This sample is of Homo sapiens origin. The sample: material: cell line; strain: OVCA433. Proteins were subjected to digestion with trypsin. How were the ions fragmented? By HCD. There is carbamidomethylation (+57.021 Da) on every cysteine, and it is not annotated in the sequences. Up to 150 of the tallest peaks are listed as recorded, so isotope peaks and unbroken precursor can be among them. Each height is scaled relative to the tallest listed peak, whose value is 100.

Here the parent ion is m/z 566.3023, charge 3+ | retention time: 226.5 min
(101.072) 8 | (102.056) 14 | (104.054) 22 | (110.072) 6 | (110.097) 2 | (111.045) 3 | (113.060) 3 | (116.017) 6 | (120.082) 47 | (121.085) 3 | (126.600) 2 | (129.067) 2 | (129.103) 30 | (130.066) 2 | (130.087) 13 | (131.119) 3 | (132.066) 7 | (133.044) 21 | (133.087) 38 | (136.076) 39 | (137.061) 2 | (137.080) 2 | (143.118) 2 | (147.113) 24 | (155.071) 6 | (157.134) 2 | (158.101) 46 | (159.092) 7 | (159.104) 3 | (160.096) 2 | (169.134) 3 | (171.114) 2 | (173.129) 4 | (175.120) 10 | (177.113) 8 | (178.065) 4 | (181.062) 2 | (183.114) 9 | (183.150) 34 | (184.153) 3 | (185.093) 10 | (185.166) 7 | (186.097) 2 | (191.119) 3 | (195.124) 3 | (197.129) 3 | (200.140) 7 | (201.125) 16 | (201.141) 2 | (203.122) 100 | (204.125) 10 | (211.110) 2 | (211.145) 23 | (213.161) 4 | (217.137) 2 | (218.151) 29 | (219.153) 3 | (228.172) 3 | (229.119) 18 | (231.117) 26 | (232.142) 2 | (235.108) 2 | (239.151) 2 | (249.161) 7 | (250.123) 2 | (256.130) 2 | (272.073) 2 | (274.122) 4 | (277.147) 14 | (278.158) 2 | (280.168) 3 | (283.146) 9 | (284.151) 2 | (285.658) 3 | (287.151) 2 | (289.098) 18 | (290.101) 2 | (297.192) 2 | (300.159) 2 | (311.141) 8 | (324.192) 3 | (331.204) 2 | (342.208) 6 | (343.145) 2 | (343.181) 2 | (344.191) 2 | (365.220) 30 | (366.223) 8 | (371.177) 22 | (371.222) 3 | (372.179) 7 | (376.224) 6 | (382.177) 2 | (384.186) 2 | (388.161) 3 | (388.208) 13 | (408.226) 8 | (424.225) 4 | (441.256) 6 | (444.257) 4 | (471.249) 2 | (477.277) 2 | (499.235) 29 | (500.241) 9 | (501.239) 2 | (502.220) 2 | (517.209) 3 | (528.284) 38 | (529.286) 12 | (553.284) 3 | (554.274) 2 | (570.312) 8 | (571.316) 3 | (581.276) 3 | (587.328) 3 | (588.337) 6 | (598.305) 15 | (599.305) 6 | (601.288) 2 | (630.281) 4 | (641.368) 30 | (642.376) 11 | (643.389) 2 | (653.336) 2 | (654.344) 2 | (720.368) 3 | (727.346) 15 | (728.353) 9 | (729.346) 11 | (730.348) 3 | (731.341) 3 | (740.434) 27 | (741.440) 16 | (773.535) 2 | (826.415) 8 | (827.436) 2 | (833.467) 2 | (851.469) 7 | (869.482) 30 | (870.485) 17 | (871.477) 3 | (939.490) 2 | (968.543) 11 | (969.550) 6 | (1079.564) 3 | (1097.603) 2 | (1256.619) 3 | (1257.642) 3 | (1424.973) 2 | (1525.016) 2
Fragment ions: 147.11 (y1 +K); 218.15 (y2 +A); 365.22 (y3 +F); 183.11 (y3++); 528.28 (y4 +Y); 641.37 (y5 +L); 740.43 (y6 +V); 869.48 (y7 +E); 968.54 (y8 +V); 231.12 (b2 +MV); 441.26 (b4 +PL); 601.29 (b5 +C); 729.35 (b6 +Q); 129.10 (y1-H2O); 130.09 (y1-NH3); 200.14 (y2-H2O); 201.13 (y2-NH3); 256.13 (y4-NH3++); 851.47 (y7-H2O); 203.12 (a2); 169.13 (internal VP-CO); 183.15 (internal PL-CO); 185.17 (internal VL-CO); 197.13 (internal VP); 211.11 (internal VE-H2O); 211.15 (internal PL); 213.16 (internal VL); 229.12 (internal VE); 274.12 (internal LC); 283.15 (internal YF-CO); 289.10 (internal CQ); 311.14 (internal YF); 371.18 (internal PLC); 376.22 (internal VLY); 382.18 (internal YFA); 424.23 (internal LYF); 499.24 (internal PLCQ); 517.21 (internal CQVE); 598.31 (internal PLCQV); 727.35 (internal PLCQVE); 101.07 (imm Q); 102.06 (imm E); 104.05 (imm M); 120.08 (imm F); 133.04 (imm C(cam)); 136.08 (imm Y); 121.09 (imm F M+1); 137.08 (imm Y M+1); 184.15 (internal PL-CO M+1); 204.13 (a2 M+1); 219.15 (y2 M+1); 284.15 (internal YF-CO M+1); 290.10 (internal CQ M+1); 366.22 (y3 M+1); 372.18 (internal PLC M+1); 500.24 (internal PLCQ M+1); 529.29 (y4 M+1); 599.31 (internal PLCQV M+1); 642.38 (y5 M+1); 728.35 (internal PLCQVE M+1); 730.35 (b6 M+1); 741.44 (y6 M+1); 870.49 (y7 M+1); 969.55 (y8 M+1)
Peptide call: MVPLCQVEVLYFAK
ID confidence: 99%
Error: +7.2 ppm
Matched intensity: 71%
Bond coverage: 11 of 13
Measured neutral mass: 1695.885 Da
Order taken from the database: M1-V2, P3-L4